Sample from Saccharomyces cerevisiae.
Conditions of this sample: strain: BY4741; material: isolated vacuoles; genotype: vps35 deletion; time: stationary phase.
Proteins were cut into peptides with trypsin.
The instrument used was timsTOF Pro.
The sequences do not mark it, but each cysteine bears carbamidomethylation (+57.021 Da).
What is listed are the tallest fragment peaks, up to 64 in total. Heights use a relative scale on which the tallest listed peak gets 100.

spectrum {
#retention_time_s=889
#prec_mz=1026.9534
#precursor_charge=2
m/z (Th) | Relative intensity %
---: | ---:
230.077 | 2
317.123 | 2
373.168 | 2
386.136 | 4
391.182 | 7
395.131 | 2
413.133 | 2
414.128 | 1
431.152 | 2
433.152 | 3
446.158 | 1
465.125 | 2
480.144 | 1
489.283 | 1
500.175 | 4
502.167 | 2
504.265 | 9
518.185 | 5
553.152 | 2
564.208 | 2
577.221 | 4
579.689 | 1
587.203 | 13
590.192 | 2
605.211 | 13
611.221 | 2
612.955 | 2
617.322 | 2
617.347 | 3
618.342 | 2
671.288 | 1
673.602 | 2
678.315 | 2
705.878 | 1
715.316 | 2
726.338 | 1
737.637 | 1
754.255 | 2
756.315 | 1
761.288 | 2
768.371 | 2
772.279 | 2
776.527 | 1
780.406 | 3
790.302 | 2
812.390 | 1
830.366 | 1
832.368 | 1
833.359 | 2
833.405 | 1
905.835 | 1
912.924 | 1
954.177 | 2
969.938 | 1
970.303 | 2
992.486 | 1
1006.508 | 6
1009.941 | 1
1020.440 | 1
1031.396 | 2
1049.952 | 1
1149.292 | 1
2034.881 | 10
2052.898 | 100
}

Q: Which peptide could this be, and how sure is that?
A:
- DNNSSSPSGSNPEYLIEDK (99%)

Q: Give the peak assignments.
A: {"y3": 391.182, "y4": 504.265, "y5": 617.347, "y6": 780.406, "y8": 1006.508, "y14^2": 768.371, "b2": 230.077, "b4": 431.152, "b5": 518.185, "b6": 605.211, "y3-18": 373.168, "b4-17": 414.128, "b5-18": 500.175, "b6-18": 587.203, "b8-17": 772.279, "a6": 577.221, "p": 2052.898}